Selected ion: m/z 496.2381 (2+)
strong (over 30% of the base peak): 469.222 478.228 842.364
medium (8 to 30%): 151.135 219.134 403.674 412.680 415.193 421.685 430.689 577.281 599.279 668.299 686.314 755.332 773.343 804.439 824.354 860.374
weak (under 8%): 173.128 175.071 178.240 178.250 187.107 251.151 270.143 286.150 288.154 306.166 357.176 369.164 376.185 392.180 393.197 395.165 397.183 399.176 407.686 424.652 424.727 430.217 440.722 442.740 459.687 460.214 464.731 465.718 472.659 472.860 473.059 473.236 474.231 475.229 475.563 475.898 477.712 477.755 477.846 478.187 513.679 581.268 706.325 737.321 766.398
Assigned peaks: y(2) (219.134), y(3) (306.166), y(4) (393.197), y(6) (577.281), y(7) (706.325), b(2) (286.150), b(3) (415.193), b(5) (599.279), b(6) (686.314), b(7) (773.343), b(8) (860.374), b(8)(2+) (430.689), y(3)-H2O (288.154), b(3)-H2O (397.183), b(5)-H2O (581.268), b(6)-H2O (668.299), b(7)-H2O (755.332), b(8)-H2O (842.364), b(8)-H2O(2+) (421.685), int. SS (175.071)
Sequence: EREPSSSSL (confident)
PTMs: none; Theoretical neutral mass: 990.4618 Da; Share of listed intensity explained: 41%; Bonds covered: 6 of 8; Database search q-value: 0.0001; Source protein: Ral GTPase-activating protein subunit alpha-1 (RALGAPA1, Q6GYQ0); Taxon: Homo sapiens; Stretches of unproven order: E1-R2, P4-S5

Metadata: The sample was prepared from Homo sapiens. Sample details: material: CD34-enriched hematopoietic progenitor cells from mobilized blood; clinical group: benign (no hematological malignancy); extract: HLA class I peptides (W6/32 immunoaffinity); method: nano-LC-MS/MS, Orbitrap Fusion Lumos, CID, positive. There was no protease digestion in this experiment. Tandem mass spectra were obtained by CID.